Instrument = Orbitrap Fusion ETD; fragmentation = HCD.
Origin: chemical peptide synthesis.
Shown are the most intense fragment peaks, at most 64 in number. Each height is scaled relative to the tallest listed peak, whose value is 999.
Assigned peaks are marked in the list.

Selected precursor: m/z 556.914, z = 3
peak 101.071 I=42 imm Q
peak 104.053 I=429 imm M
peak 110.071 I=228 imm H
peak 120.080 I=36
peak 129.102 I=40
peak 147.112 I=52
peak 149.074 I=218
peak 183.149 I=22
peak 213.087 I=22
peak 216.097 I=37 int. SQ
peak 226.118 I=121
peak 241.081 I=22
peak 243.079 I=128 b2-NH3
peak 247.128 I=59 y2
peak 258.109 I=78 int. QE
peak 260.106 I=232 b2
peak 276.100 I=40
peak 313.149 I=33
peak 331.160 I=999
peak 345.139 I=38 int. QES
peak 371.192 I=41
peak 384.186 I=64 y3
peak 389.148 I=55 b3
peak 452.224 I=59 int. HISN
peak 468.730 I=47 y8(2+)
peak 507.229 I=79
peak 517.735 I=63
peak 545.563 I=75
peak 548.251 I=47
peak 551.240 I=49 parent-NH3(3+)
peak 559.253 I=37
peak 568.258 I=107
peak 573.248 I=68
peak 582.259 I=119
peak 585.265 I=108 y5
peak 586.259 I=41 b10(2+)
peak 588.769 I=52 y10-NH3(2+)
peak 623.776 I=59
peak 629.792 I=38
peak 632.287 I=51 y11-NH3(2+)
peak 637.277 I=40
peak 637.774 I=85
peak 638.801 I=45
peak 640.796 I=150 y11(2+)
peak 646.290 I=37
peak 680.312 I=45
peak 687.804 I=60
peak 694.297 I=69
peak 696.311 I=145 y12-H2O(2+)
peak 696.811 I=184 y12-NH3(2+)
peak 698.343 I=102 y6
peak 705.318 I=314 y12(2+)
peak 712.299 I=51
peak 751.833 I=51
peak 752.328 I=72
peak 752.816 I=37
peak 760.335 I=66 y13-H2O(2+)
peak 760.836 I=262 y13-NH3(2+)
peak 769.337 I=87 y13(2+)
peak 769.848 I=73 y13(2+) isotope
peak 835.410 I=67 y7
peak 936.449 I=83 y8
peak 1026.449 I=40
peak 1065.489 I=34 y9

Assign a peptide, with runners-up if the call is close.
MQESQETHISNHLD
Assignment confidence: very strong

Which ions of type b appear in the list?
b2, b3 and b10.

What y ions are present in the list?
y2, y3, y5, y6, y7, y8, y9, y11, y12 and y13.

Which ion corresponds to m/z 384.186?
m/z 384.186 is y3: the last 3 residues (HLD), charge 1+.